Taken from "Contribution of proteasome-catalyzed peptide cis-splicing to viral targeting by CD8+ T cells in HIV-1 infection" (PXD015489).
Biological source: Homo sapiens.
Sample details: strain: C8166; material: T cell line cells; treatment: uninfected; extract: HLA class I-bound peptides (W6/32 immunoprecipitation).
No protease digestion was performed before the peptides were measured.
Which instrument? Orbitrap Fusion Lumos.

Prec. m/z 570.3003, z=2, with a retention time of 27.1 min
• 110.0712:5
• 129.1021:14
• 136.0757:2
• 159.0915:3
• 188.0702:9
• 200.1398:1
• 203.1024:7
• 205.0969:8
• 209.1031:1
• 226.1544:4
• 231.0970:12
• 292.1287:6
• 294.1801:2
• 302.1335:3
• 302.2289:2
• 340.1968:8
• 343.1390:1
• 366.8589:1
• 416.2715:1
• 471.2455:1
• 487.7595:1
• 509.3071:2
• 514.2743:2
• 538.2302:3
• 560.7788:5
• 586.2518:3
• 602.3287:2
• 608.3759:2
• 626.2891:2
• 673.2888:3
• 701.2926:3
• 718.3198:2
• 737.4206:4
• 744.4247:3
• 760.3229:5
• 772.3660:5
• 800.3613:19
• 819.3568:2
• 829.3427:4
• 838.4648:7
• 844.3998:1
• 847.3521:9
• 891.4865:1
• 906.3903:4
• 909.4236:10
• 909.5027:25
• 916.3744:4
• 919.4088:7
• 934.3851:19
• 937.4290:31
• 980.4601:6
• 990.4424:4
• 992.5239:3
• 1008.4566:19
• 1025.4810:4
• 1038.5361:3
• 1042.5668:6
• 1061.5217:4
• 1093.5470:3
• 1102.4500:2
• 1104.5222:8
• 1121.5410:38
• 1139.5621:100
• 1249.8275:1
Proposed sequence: TEATEVSKKF [probable]
Modifications: none
Elemental formula: C50H82N12O18
Precursor mass error: -0.8 ppm
Matched intensity: 15%
Bonds covered: 9 of 9
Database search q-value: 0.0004
Protein: Diacylglycerol O-acyltransferase 2 (DGAT2, Q96PD7)
Residues: 176-185
Organism: Homo sapiens
Precursor neutral mass: 1138.586 Da
Order not fixed by the main ion series: none
Matched peaks: y(8) (909.50); b(2) (231.10); y(7) (838.46); a(2) (203.10); y(6) (737.42); y(9) (1038.54); b(3) (302.13); y(4) (509.31); y(5) (608.38); b(7) (718.32); y(2) (294.18); b(9)^2+ (487.76); y(8)-H2O (891.49)